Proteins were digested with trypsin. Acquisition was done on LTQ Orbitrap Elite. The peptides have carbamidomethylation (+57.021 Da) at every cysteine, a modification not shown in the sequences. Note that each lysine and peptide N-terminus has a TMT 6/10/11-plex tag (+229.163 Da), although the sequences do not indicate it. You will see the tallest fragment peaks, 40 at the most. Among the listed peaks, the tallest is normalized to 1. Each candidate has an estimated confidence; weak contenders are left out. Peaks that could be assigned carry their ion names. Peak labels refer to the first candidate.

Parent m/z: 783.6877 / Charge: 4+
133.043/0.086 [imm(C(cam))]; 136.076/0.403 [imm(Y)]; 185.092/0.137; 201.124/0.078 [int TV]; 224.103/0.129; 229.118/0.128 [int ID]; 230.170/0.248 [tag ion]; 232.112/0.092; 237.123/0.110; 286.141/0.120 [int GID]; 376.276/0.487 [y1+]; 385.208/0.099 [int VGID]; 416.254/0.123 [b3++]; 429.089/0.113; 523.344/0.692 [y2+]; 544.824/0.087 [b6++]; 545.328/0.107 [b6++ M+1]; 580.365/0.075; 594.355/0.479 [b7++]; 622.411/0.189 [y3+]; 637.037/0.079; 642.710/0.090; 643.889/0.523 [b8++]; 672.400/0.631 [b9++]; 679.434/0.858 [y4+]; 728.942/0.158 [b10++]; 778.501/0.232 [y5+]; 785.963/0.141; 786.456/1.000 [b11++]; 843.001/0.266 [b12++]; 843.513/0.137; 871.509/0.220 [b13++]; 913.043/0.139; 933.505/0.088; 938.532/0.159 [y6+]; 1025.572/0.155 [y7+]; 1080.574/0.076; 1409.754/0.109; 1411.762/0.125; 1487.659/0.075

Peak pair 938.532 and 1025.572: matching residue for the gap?
The interval measures 87.040 and matches serine (S), residue mass 87.032.

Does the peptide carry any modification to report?
No, nothing to report.

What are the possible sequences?
KEDVGTVVGIDLGTTYSCVGVFK - 0.99

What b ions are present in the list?
b3, b6, b7, b8, b9, b10, b11, b12 and b13.

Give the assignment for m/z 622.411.
The peak at m/z 622.411 is assigned to y3+, which represents the last 3 residues (VFK), charge 1+.

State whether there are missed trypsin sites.
Yes, 1; the enzyme did not cut after K1.

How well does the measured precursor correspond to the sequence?
Theoretical m/z 783.6871; mass error +0.8 ppm.